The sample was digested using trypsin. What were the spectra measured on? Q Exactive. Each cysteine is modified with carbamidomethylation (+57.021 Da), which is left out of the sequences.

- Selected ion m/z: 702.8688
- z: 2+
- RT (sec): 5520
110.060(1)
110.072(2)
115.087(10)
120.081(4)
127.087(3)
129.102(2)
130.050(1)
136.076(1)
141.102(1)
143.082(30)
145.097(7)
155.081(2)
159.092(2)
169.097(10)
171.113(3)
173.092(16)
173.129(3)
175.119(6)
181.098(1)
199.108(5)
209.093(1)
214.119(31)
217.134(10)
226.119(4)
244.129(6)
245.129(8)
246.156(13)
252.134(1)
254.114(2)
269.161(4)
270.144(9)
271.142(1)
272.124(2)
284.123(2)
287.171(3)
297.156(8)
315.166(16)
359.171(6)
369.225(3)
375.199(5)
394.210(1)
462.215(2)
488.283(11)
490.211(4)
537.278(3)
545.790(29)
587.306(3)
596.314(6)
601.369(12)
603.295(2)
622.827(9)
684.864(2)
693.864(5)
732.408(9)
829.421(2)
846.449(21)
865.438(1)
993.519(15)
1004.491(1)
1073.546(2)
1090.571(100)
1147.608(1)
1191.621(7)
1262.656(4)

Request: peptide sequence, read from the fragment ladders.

The precursor ion (m/z 702.8688, charge 2+) has a neutral mass of 1403.723 Da.

y ions read from the C-terminal end; the starting point is water plus a proton (19.018):
y1 175.119: +156.101 = R
y2 246.156: +71.037 = A
y3 375.199: +129.043 = E
y4 488.283: +113.084 = L/I
y5 601.369: +113.086 = L/I
y6 732.408: +131.039 = M
y7 846.449: +114.041 = N
y8 993.519: +147.070 = F
y9 1090.571: +97.052 = P
y10 1191.621: +101.050 = T
y11 1262.656: +71.035 = A
Remainder from the last y ion to MH+: 142.07 = maybe A + A

Take a proton (1.007) as the start and read the b series from the N-terminus:
b2 143.082: +142.075 = maybe A + A
b3 214.119: +71.037 = A
b4 315.166: +101.047 = T

That gives [142.075]ATPFNMLLEAR; these steps do not settle the rest. L is written for L/I.

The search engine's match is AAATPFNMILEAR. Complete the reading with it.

The gap of 142.075 is AA, calculated 142.074.
Calculated mass 1403.723 Da; observed 1403.723 Da.

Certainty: very high, 99%
Fragment assignments: a2 = 115.087 | imm. F = 120.081 | b2 = 143.082 | int(AT-CO) = 145.097 | int(AT-H2O) = 155.081 | int(TP-CO) = 171.113 | int(AT) = 173.092 | y1 = 175.119 | int(TP-H2O) = 181.098 | int(TP) = 199.108 | b3 = 214.119 | int(PF-CO) = 217.134 | int(AAT-H2O) = 226.119 | int(AAT) = 244.129 | int(PF) = 245.129 | y2 = 246.156 | int(ATP-H2O) = 252.134 | int(ATP) = 270.144 | a4 = 287.171 | b4-H2O = 297.156 | b4 = 315.166 | int(PFN) = 359.171 | y3 = 375.199 | b5-H2O = 394.210 | y4 = 488.283 | int(PFNM) = 490.211 | y9-NH3^2 = 537.278 | y9^2 = 545.790 | y10-H2O^2 = 587.306 | y10^2 = 596.314 | y5 = 601.369 | int(PFNMI) = 603.295 | y11-H2O^2 = 622.827 | prec-H2O^2 = 693.864 | y6 = 732.408 | y7-NH3 = 829.421 | y7 = 846.449 | y8 = 993.519 | y9-NH3 = 1073.546 | y9 = 1090.571 | y10 = 1191.621 | y11 = 1262.656